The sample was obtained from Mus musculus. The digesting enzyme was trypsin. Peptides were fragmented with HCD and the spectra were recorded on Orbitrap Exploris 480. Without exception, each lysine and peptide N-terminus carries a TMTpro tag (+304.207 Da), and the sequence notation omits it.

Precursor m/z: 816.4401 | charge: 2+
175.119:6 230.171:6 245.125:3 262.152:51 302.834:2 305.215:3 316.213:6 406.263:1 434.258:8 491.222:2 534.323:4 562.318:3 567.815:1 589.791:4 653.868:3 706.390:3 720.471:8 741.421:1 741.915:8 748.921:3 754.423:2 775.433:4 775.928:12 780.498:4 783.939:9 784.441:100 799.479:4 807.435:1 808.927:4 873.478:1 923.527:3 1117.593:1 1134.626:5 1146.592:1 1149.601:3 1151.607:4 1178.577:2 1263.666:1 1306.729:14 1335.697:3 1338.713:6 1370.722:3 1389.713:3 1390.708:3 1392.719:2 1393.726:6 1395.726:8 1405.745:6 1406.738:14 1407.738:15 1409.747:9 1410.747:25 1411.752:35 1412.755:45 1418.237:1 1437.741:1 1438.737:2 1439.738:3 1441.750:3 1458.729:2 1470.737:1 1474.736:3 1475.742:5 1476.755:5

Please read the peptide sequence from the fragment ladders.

The neutral mass is 1630.866 Da for the 2+ precursor at m/z 816.4401.

Take water plus a proton (19.018) as the start and read the y series from the C-terminus:
y1 175.119: +156.101 = R
y2 262.152: +87.033 = S
y4 491.222: +229.070 = possibly D + N (order not shown)
y5 923.527: +432.305 = K(+304.21)
Last y ion to MH+: 708.35 = unidentified residues

b-ion series, N-terminus onward, starting at 1.007 (a proton):
b1 434.258: +433.251 = E with the terminal +304.21
b2 562.318: +128.060 = Q
b? 1370.722: +808.404 = unidentified residues
The whole peptide (MH+ - H2O) lies 243.14 above the last b ion, matching possibly R + S (order not shown)

b 562.318 plus y 923.527 differs from the neutral mass plus two protons by 147.04 = M(+15.99)

Putting the steps together: EQM[Oxidation]K<gap 229.070>SR. This is not a full sequence.

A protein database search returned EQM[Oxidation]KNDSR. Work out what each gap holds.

229.070 Da is ND, whose residues add up to 229.070.
The peptide's calculated mass is 1630.859 Da.

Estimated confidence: 99%
What each peak is: {"784.441": "precursor-64^2", "262.152": "y2", "1306.729": "b6-64", "434.258": "b1", "175.119": "y1", "1134.626": "y7-64", "534.323": "a2", "923.527": "y5", "1439.738": "b7-18", "562.318": "b2", "305.215": "tag ion", "1370.722": "b6", "245.125": "y2-17", "491.222": "y4", "807.435": "precursor-18^2", "406.263": "a1"}